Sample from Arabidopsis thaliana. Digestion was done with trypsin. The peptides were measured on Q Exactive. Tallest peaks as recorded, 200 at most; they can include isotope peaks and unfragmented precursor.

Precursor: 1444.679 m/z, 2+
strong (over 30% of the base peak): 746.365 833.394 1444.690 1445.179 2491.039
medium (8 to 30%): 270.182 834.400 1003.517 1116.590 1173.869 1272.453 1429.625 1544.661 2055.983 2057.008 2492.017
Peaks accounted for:
y7	746.365
y8 +S	833.394
y10 +GI	1003.517
y11 +L	1116.590
y23	2491.039
b3 +GIV	270.182
b13	1429.625
b14 +D	1544.661
b19	2055.983
precursor²⁺	1444.690
y8+i	834.400
Rank 1: GIVKPEESETDEDDLDLGISPNATSEK (90%)
Modifications: none
Elemental formula: C120H194N30O52
Share of listed intensity explained: 69%
Backbone bonds with an ion: 8 of 26
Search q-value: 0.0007